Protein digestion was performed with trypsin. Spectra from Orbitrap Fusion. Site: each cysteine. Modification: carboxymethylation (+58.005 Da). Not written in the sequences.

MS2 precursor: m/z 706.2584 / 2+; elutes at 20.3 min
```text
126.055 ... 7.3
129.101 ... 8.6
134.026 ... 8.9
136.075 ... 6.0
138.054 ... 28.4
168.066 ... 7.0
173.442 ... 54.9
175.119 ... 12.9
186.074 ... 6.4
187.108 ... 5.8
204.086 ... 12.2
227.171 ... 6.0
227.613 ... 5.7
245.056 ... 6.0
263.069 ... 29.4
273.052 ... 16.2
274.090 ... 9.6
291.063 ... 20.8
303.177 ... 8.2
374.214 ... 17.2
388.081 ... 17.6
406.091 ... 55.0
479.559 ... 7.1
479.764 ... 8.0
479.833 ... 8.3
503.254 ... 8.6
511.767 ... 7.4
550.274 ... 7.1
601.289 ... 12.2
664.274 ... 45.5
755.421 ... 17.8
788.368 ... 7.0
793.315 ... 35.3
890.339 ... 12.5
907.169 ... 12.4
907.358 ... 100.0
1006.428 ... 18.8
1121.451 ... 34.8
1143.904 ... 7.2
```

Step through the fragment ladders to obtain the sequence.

With m/z 706.2584 and charge 2+, the precursor has a neutral mass of 1410.502 Da.

y series, reading in from the C-terminus, initial value water plus a proton (19.018):
y1 175.119: +156.101 = R
y2 303.177: +128.058 = Q
y3 374.214: +71.037 = A
y4 503.254: +129.040 = E
y5 664.274: +161.020 = C(+58.01)
y6 793.315: +129.041 = E
y7 907.358: +114.043 = N
y8 1006.428: +99.070 = V
y9 1121.451: +115.023 = D
Gap between the last y ion and the whole peptide (MH+): 290.06 = a gap, perhaps C(+58.01) + E

b ladder from the N-terminus, baseline proton = 1.007:
b2 291.063: +290.056 = a gap, perhaps C(+58.01) + E
b3 406.091: +115.028 = D

Result: <gap 290.056>DVNECEAQR, incomplete where a mass is shown.

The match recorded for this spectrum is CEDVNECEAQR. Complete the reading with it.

C[Carboxymethyl]E weighs 290.057, for the gap of 290.056.
Its calculated mass is 1410.503 Da, and the precursor gives 1410.502.

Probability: 98%
Peak labels:
a1: 134.026
y1: 175.119
a2: 263.069
b2-H2O: 273.052
b2: 291.063
y2: 303.177
y3: 374.214
b3-H2O: 388.081
b3: 406.091
y4: 503.254
y5: 664.274
y6: 793.315
y7-NH3: 890.339
y7: 907.358
y8: 1006.428
y9: 1121.451